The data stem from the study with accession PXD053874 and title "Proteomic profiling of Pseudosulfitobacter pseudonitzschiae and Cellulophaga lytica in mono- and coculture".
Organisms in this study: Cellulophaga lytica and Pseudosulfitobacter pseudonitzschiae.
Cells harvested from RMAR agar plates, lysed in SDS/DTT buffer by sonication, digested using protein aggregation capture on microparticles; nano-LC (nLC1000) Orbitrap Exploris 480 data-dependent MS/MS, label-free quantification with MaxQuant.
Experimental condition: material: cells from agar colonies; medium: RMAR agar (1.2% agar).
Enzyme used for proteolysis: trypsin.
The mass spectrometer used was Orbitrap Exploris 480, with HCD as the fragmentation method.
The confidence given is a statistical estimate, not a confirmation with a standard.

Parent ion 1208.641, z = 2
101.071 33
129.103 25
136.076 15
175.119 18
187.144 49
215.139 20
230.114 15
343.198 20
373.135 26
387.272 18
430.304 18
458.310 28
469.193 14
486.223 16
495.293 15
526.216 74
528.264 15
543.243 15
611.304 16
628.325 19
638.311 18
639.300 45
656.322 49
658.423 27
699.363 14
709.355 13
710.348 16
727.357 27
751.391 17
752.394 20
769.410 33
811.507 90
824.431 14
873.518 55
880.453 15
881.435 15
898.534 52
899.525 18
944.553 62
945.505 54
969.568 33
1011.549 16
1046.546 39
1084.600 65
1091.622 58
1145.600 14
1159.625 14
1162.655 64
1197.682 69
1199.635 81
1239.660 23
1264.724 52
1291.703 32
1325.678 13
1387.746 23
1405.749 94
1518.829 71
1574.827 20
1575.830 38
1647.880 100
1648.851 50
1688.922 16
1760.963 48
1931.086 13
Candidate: QEDLGLIELNEAFASQSLAVIR
Probability correct: 99%
Formula: C106H174N28O36; Monoisotopic mass: 2415.2646 Da; Backbone bonds with an ion: 16 of 21; Organism: Cellulophaga lytica
Matched peaks:
a1	101.071
y1	175.119
a2	230.114
b3	373.135
y3	387.272
y4	458.310
b4-NH3	469.193
b4	486.223
b5-NH3	526.216
b5	543.243
b6-H2O	638.311
b6-NH3	639.300
b6	656.322
y6	658.423
b7-H2O	751.391
b7-NH3	752.394
b7	769.410
y15^2	824.431
y8	873.518
b8-H2O	880.453
b8-NH3	881.435
y9	944.553
b9	1011.549
y10	1091.622
y11	1162.655
parent-H2O^2	1199.635
y12	1291.703
b12	1325.678
y13-H2O	1387.746
y13	1405.749
y14	1518.829
y15	1647.880
y16	1760.963
y18	1931.086